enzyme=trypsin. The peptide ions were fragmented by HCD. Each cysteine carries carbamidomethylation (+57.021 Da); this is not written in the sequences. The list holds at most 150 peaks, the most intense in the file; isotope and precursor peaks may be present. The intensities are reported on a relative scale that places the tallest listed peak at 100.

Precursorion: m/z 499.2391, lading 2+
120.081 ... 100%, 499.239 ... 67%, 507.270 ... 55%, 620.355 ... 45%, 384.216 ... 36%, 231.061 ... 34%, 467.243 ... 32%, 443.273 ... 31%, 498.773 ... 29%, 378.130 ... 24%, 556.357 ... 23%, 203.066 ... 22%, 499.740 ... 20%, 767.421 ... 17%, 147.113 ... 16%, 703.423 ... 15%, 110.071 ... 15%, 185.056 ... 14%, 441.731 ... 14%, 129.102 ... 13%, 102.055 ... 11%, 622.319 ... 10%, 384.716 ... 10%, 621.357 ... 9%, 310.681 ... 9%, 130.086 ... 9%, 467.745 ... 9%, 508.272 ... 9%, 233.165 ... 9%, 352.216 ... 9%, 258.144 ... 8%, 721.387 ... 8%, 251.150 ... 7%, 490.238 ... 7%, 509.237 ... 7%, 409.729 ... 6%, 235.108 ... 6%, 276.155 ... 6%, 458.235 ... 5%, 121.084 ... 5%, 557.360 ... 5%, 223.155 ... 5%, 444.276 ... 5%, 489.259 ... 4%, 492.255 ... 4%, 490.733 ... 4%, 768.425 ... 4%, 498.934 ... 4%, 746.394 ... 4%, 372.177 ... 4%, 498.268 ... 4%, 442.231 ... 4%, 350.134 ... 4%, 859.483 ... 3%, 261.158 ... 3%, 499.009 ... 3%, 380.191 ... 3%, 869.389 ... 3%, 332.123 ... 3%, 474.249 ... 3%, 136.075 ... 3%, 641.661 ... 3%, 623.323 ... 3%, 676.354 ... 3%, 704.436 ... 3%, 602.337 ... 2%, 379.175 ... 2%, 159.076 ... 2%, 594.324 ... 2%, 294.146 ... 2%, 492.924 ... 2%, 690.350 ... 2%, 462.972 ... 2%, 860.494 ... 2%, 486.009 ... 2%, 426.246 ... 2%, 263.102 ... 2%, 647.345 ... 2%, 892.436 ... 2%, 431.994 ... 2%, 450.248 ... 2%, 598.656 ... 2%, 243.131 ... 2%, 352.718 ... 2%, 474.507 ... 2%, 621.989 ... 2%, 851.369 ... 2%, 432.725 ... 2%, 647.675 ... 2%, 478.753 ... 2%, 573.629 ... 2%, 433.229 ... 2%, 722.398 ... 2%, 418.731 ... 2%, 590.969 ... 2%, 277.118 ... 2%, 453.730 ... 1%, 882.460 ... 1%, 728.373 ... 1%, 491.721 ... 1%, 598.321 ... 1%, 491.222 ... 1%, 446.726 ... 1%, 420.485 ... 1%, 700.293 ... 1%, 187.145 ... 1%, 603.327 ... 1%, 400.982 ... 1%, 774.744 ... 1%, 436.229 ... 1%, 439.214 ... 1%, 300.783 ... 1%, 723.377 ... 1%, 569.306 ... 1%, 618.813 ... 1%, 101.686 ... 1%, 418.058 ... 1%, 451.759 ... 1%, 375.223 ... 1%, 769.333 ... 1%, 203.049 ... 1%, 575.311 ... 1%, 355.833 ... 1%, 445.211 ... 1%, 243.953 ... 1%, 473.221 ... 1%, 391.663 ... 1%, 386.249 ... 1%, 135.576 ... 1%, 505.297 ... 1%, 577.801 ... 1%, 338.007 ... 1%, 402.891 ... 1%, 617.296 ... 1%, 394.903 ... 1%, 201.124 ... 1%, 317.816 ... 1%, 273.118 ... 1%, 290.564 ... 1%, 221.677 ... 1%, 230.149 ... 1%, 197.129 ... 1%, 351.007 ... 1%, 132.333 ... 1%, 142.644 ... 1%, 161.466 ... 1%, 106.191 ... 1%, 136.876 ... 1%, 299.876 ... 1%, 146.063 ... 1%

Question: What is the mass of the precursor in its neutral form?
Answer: That works out to 996.464 Da: (m/z − 1.00728) × 2.

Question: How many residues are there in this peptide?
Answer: The peptide has 8 residues.

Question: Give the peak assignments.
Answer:
y1+	147.113
y2+	294.146
y3+	450.248
y4+	507.270
y5+	620.355
y5++	310.681
y6+	767.421
y6++	384.216
y7+	882.460
y7++	441.731
b2+	231.061
b3+	378.130
b7+	851.369
y1-H2O+	129.102
y1-NH3+	130.086
y2-CH4SO+	230.149
y2-NH3+	277.118
y3-CH4SO+	386.249
y4-CH4SO+	443.273
y4-H2O+	489.259
y5-CH4SO+	556.357
y5-NH3+	603.327
y6-CH4SO+	703.423
y6-CH4SO++	352.216
y7-CH4SO++	409.729
y7-H2O++	432.725
a2+	203.066
a3+	350.134
parent-CH4SO++	467.243
parent-H2O++	490.238
parent-NH3++	490.733
parent++	499.239
internal FL-CO	233.165
internal DF-CO	235.108
internal FL	261.158
internal DF	263.102
internal LGRM[+15.9949]	474.249
imm F	120.081
imm F M+1	121.084
y6-CH4SO++ M+1	352.718
y6++ M+1	384.716
y7-H2O++ M+1	433.229
y7++ M+1	442.231
y4-CH4SO+ M+1	444.276
parent-CH4SO++ M+1	467.745
parent++ M+1	499.740
y4+ M+1	508.272
y5-CH4SO+ M+1	557.360
y5+ M+1	621.357
y6+ M+1	768.425

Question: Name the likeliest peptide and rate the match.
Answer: DDFLGRM[+15.9949]K
Match confidence: firm, 99%